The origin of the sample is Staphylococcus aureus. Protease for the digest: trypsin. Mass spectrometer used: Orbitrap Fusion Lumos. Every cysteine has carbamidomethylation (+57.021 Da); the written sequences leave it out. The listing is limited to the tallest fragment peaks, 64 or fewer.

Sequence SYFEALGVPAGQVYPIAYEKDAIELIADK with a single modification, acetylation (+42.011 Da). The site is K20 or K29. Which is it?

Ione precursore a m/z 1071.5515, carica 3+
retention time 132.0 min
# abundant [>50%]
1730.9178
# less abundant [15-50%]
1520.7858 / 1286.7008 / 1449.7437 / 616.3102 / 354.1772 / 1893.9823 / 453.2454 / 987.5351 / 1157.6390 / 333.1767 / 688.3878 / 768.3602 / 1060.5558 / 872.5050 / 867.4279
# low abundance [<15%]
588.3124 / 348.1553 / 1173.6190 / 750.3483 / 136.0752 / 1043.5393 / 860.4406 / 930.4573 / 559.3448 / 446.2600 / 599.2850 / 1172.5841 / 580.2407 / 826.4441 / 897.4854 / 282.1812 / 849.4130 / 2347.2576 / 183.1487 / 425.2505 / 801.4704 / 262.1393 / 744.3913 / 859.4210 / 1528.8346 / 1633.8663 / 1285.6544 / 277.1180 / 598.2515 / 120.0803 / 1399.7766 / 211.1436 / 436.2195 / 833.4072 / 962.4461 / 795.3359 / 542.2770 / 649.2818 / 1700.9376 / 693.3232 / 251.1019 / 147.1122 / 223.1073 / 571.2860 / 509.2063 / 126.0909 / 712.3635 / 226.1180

Take y3 at 333.1767, y6 at 688.3878 and y9 at 987.5351: this evidence fits K20 and not K29. K20 carries the modification: SYFEALGVPAGQVYPIAYEK[Acetyl]DAIELIADK.

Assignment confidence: 0.90
Peak assignments: 120.0803 -> imm. F; 126.0909 -> imm. K(ac)-17; 136.0752 -> imm. Y; 147.1122 -> y1; 183.1487 -> int. PI-28; 211.1436 -> int. PI; 223.1073 -> a2; 226.1180 -> int. PAG; 251.1019 -> b2; 262.1393 -> y2; 277.1180 -> int. FE; 282.1812 -> int. PIA; 333.1767 -> y3; 348.1553 -> int. FEA; 354.1772 -> int. PAGQ; 446.2600 -> y4; 453.2454 -> int. PAGQV; 509.2063 -> b4-18; 559.3448 -> y5; 580.2407 -> b5-18; 598.2515 -> b5; 616.3102 -> int. PAGQVY; 688.3878 -> y6; 693.3232 -> b6-18; 744.3913 -> int. PIAYEK[Acetyl]; 750.3483 -> b7-18; 768.3602 -> b7; 801.4704 -> y7; 849.4130 -> b8-18; 867.4279 -> b8; 872.5050 -> y8; 987.5351 -> y9; 1157.6390 -> y10; 1173.6190 -> y21^2+; 1449.7437 -> y12; 1520.7858 -> y13; 1633.8663 -> y14; 1730.9178 -> y15; 1893.9823 -> y16